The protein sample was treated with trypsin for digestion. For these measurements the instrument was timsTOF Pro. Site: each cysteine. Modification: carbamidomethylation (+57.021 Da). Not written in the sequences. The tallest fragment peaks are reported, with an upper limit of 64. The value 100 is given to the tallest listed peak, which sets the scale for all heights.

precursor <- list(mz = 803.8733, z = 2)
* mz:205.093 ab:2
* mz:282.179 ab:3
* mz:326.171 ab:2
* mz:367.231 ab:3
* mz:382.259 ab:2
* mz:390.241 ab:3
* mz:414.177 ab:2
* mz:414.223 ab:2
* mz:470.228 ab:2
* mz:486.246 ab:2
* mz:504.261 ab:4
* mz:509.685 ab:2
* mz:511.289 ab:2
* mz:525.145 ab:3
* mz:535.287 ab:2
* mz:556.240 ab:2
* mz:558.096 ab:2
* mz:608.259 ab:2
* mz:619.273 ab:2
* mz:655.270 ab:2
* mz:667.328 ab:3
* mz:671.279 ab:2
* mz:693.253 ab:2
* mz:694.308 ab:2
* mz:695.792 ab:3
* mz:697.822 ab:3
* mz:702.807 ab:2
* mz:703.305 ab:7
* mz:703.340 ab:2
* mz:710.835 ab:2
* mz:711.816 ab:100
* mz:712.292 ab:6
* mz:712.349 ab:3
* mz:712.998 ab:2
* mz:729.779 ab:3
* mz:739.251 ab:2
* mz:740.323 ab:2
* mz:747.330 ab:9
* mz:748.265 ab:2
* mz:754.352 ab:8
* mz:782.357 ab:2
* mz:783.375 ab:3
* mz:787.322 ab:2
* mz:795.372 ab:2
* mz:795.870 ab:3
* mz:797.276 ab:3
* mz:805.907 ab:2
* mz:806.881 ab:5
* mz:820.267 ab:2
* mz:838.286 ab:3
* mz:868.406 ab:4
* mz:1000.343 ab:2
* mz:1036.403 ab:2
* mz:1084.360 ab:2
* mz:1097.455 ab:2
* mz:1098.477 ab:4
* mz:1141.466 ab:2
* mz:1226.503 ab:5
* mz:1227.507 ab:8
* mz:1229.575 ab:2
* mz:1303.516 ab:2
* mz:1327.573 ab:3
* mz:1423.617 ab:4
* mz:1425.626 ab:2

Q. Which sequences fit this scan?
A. IAPVENDNSYDELK
Conf.: 99%

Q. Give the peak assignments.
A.
282.179	b3
326.171	int PVE
486.246	y4-H2O
504.261	y4
667.328	y5
702.807	y12-H2O++
703.305	y12-NH3++
711.816	y12++
747.330	y13++
754.352	y6
795.372	precursor-NH3++
795.870	precursor-NH3++ isotope
868.406	y7
1097.455	y9
1226.503	y10